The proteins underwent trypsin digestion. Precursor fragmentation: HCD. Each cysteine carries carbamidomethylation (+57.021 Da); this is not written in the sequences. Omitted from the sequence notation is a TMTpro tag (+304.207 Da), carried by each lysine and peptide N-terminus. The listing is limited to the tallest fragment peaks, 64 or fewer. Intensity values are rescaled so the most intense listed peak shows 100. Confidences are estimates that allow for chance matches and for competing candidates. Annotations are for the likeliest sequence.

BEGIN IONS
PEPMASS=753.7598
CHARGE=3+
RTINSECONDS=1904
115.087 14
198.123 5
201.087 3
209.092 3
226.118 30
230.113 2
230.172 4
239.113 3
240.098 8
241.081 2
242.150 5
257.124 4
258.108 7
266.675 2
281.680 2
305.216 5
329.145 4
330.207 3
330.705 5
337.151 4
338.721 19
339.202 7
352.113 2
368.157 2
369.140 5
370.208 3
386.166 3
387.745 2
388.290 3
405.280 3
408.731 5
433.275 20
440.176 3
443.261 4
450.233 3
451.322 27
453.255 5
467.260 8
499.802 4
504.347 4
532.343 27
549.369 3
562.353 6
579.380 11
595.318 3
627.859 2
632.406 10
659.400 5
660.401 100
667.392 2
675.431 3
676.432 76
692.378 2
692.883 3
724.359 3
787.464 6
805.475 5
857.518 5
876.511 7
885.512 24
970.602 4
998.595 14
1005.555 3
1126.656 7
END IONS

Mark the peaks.
451.322 y1; 579.380 y2; 676.432 y3; 338.721 y3 2+; 805.475 y4; 876.511 y5; 1005.555 y6; 433.275 b1; 532.343 b2; 660.401 b3; 885.512 b5; 998.595 b6; 1126.656 b7; 562.353 y2-NH3; 281.680 y2-NH3 2+; 659.400 y3-NH3; 330.207 y3-NH3 2+; 787.464 y4-H2O; 405.280 a1; 504.347 a2; 632.406 a3; 857.518 a5; 970.602 a6; 198.123 int(QP-CO); 201.087 int(EA); 226.118 int(QP); 230.113 int(QE-CO); 240.098 int(QE-H2O); 242.150 int(QL); 257.124 int(QQ); 258.108 int(QE); 329.145 int(QEA); 339.202 int(PQL); 368.157 int(QQE-H2O); 370.208 int(QLQ); 386.166 int(QQE); 467.260 int(QPQL); 595.318 int(PQLQQ); 724.359 int(PQLQQE); 305.216 whole tag

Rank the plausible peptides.
QVQPQLQQEAEPQK
P(correct): 0.99
Lower-ranked matches: -

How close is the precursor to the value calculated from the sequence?
The m/z should be 753.7578 in theory, so the error is +2.6 ppm.

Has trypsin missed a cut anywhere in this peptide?
Zero missed sites.

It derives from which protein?
Cip1-interacting zinc finger protein (CIZ1, Q9ULV3), residues 360 to 373.

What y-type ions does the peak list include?
y1, y2, y3, y4, y5 and y6.